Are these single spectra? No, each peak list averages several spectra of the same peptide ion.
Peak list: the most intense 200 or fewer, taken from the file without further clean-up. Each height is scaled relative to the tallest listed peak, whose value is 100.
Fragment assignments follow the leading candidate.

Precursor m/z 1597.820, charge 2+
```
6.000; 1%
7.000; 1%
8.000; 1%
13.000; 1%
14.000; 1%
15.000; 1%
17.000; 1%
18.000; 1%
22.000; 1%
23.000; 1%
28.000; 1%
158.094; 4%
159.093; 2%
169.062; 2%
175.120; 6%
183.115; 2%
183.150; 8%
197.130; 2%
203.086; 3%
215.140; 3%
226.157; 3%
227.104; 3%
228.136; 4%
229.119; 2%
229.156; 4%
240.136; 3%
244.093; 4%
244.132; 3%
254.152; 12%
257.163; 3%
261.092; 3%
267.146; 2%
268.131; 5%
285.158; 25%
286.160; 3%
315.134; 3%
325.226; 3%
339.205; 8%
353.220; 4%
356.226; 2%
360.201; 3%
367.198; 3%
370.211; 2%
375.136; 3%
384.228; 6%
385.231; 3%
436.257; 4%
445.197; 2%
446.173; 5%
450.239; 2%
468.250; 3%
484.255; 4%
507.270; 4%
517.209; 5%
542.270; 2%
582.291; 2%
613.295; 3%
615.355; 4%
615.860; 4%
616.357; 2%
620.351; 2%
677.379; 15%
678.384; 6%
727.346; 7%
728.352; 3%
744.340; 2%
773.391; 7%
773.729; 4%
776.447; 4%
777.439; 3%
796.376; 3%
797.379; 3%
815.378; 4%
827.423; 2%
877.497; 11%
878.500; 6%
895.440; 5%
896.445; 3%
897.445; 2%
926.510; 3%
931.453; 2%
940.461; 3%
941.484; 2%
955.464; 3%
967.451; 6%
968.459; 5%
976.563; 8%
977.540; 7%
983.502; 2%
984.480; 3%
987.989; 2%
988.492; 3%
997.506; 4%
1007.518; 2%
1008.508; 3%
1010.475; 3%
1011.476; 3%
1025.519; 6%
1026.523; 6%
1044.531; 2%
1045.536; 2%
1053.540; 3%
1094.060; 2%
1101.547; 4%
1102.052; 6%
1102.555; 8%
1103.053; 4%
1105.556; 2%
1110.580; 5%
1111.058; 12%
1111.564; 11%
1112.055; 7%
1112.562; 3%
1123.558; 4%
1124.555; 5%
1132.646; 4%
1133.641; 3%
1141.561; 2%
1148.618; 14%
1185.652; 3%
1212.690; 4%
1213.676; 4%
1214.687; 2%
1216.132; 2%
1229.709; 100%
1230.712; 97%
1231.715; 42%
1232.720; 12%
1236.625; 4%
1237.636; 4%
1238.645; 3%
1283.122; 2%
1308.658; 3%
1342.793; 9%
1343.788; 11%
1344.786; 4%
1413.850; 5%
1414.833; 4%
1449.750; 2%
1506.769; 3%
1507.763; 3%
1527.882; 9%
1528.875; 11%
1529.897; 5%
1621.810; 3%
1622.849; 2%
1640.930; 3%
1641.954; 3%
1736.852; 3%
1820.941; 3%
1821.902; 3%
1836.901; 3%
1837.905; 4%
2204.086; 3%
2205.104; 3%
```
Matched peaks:
175.120 → y1
360.201 → y3
507.270 → y4
620.351 → y5
677.379 → y6
776.447 → y7
877.497 → y8
976.563 → y9
1132.646 → y11
1229.709 → y12
1342.793 → y13
1527.882 → y15
158.094 → y1-17
1212.690 → y12-17
1101.547 → b21-17(2+)
254.152 → internal PGV
315.134 → internal ENA
339.205 → internal AIPG
353.220 → internal PGVV
356.226 → internal EIL
370.211 → internal AINA
678.384 → y6+i
777.439 → y7+i
878.500 → y8+i
1102.052 → b21-17(2+)+i
1102.555 → b21-17(2+)+2i
1103.053 → b21-17(2+)+3i
1133.641 → y11+i
1213.676 → y12-17+i
1214.687 → y12-17+2i
1230.712 → y12+i
1231.715 → y12+2i
1232.720 → y12+3i
1343.788 → y13+i
1344.786 → y13+2i
1528.875 → y15+i
1529.897 → y15+2i
Best candidate: HGM(+15.99)EILDPIAM(+15.99)ENAINAIPGVVTVGLFANR
Confidence: 0.75
Other candidates: HGMEILDP(+15.99)IAM(+15.99)ENAINAIPGVVTVGLFANR (prob. 0.10)
Source protein: Ribose-5-phosphate isomerase A (rpiA, P0A7Z0); Location: 172-201; Taxon: Escherichia coli

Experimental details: Species: Escherichia coli. Dissociation method: HCD.